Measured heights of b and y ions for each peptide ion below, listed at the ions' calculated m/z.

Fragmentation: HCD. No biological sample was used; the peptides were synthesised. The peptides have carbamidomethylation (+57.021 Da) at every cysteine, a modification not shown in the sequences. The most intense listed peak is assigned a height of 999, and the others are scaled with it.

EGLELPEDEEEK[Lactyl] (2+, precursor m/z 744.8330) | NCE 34
    187.071,206 (b2)
    300.155,171 (b3)
    429.198,131 (b4)
    474.196,102 (y7 2+)
    850.331,67 (y6)
    947.384,999 (y7)
    1060.468,189 (y8)
    1189.511,95 (y9)

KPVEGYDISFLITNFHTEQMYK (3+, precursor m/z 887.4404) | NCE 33
    147.113,378 (y1)
    226.155,246 (b2)
    310.176,435 (y2)
    325.223,161 (b3)
    441.217,238 (y3)
    454.266,101 (b4)
    468.716,185 (y7 2+)
    495.251,67 (b9 2+)
    511.287,50 (b5)
    569.275,190 (y4)
    599.271,41 (y9 2+)
    649.795,166 (y10 2+)
    674.351,130 (b6)
    698.318,262 (y5)
    706.337,137 (y11 2+)
    732.393,48 (b13 2+)
    762.879,98 (y12 2+)
    789.378,430 (b7)
    799.365,533 (y6)
    879.930,66 (y14 2+)
    902.462,277 (b8)
    936.424,623 (y7)
    989.494,473 (b9)
    1046.523,103 (b18 2+)
    1083.493,400 (y8)
    1104.027,75 (y18 2+)
    1110.552,145 (b19 2+)
    1136.562,948 (b10)
    1197.536,433 (y9)
    1249.646,619 (b11)
    1266.609,70 (y21 2+)
    1298.583,999 (y10)
    1362.730,120 (b12)
    1411.667,378 (y11)
    1524.752,156 (y12)
    1671.820,75 (y13)
    1724.889,67 (b15)
    1758.852,104 (y14)

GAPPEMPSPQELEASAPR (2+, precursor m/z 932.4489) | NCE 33
    129.066,27 (b2)
    175.119,370 (y1)
    226.119,86 (b3)
    272.172,67 (y2)
    323.171,41 (b4)
    501.278,93 (y5)
    549.283,115 (y10 2+)
    583.254,103 (b6)
    630.321,52 (y6)
    706.846,50 (y13 2+)
    743.405,170 (y7)
    771.367,45 (y14 2+)
    819.893,59 (y15 2+)
    868.420,517 (y16 2+)
    872.447,75 (y8)
    1000.506,145 (y9)
    1097.559,264 (y10)
    1184.591,86 (y11)
    1281.643,999 (y12)
    1412.684,130 (y13)
    1541.726,58 (y14)
    1638.779,161 (y15)

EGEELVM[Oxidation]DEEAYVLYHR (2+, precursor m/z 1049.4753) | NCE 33
    175.119,632 (y1)
    187.071,176 (b2)
    312.178,418 (y2)
    316.114,504 (b3)
    445.157,345 (b4)
    475.241,570 (y3)
    558.241,242 (b5)
    588.325,610 (y4)
    657.309,152 (b6)
    687.394,388 (y5)
    850.457,475 (y6)
    921.494,674 (y7)
    1050.537,636 (y8)
    1179.579,687 (y9)
    1294.606,999 (y10)
    1441.642,638 (y11)
    1540.710,283 (y12)

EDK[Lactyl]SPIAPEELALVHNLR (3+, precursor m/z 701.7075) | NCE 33
    175.119,152 (y1)
    245.077,38 (b2)
    270.156,29 (y4 2+)
    288.203,39 (y2)
    319.690,22 (y5 2+)
    376.232,18 (y6 2+)
    402.246,130 (y3)
    411.751,29 (y7 2+)
    445.193,289 (b3)
    468.293,25 (y8 2+)
    532.225,53 (b4)
    532.814,31 (y9 2+)
    539.305,435 (y4)
    597.336,19 (y10 2+)
    638.373,339 (y5)
    645.862,627 (y11 2+)
    681.380,525 (y12 2+)
    733.375,24 (b13 2+)
    737.922,30 (y13 2+)
    742.362,16 (b6)
    751.457,350 (y6)
    786.449,275 (y14 2+)
    813.399,100 (b7)
    822.494,457 (y7)
    829.965,62 (y15 2+)
    908.460,9 (b16 2+)
    935.578,261 (y8)
    1064.621,205 (y9)
    1193.664,140 (y10)
    1290.716,999 (y11)
    1361.754,243 (y12)
    1474.838,35 (y13)

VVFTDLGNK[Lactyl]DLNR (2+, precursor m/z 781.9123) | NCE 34
    175.119,648 (y1)
    199.144,464 (b2)
    289.162,73 (y2)
    346.213,60 (b3)
    402.246,249 (y3)
    517.273,180 (y4)
    562.287,169 (b5)
    717.389,177 (y5)
    831.432,179 (y6)
    888.453,999 (y7)
    1001.537,458 (y8)
    1116.564,556 (y9)
    1217.612,425 (y10)
    1364.680,578 (y11)

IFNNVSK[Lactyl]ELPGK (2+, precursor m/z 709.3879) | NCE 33
    147.113,271 (y1)
    204.134,161 (y2)
    261.160,102 (b2)
    301.187,853 (y3)
    372.219,28 (y6 2+)
    375.203,70 (b3)
    414.271,211 (y4)
    489.246,96 (b4)
    543.314,999 (y5)
    743.430,569 (y6)
    830.462,380 (y7)
    929.530,81 (y8)
    1043.573,76 (y9)
    1157.616,209 (y10)

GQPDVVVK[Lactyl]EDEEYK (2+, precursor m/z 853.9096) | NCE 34
    147.113,231 (y1)
    186.087,587 (b2)
    283.140,46 (b3)
    310.176,280 (y2)
    439.219,95 (y3)
    497.235,58 (b5)
    568.261,217 (y4)
    596.304,52 (b6)
    683.288,383 (y5)
    812.331,428 (y6)
    1012.447,822 (y7)
    1111.515,999 (y8)
    1210.584,536 (y9)
    1309.652,191 (y10)
    1424.679,173 (y11)
    1521.732,274 (y12)

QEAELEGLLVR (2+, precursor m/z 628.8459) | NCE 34
    175.119,446 (y1)
    258.108,212 (b2)
    274.187,92 (y2)
    329.146,110 (b3)
    387.271,198 (y3)
    400.255,13 (y7 2+)
    458.188,37 (b4)
    500.355,59 (y4)
    557.377,770 (y5)
    686.420,828 (y6)
    799.504,750 (y7)
    928.546,388 (y8)
    999.583,999 (y9)
    1128.626,140 (y10)

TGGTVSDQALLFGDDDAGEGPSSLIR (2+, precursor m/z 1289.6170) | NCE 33
    175.119,396 (y1)
    216.098,92 (b3)
    288.203,153 (y2)
    317.146,232 (b4)
    488.319,183 (y4)
    729.425,560 (y7)
    915.489,343 (y9)
    986.527,682 (y10)
    1101.553,327 (y11)
    1210.582,297 (y24 2+)
    1216.580,460 (y12)
    1388.629,788 (y14)
    1535.697,999 (y15)
    1648.781,694 (y16)
    1761.865,251 (y17)

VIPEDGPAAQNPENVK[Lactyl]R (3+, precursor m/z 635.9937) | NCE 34
    175.119,723 (y1)
    213.160,65 (b2)
    407.725,318 (y6 2+)
    588.346,175 (y4)
    708.356,673 (b7)
    717.389,83 (y5)
    814.442,999 (y6)
    850.430,73 (b9)
    928.485,251 (y7)
    1056.543,105 (y8)

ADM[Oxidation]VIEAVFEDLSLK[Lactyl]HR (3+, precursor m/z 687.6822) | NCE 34
    175.119,632 (y1)
    187.071,118 (b2)
    312.178,168 (y2)
    334.107,769 (b3)
    433.175,142 (b4)
    512.294,315 (y3)
    608.820,206 (y9 2+)
    625.378,245 (y4)
    693.872,257 (y11 2+)
    712.410,653 (y5)
    758.394,164 (y12 2+)
    814.936,270 (y13 2+)
    825.494,317 (y6)
    940.521,664 (y7)
    1069.564,629 (y8)
    1216.632,999 (y9)
    1315.700,146 (y10)
    1386.738,161 (y11)

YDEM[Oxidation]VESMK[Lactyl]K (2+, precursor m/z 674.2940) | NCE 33
    147.113,999 (y1)
    279.098,712 (b2)
    347.229,955 (y2)
    408.140,516 (b3)
    478.269,117 (y3)
    555.176,170 (b4)
    565.301,264 (y4)
    694.344,570 (y5)
    793.412,351 (y6)
    940.448,264 (y7)
    1069.490,199 (y8)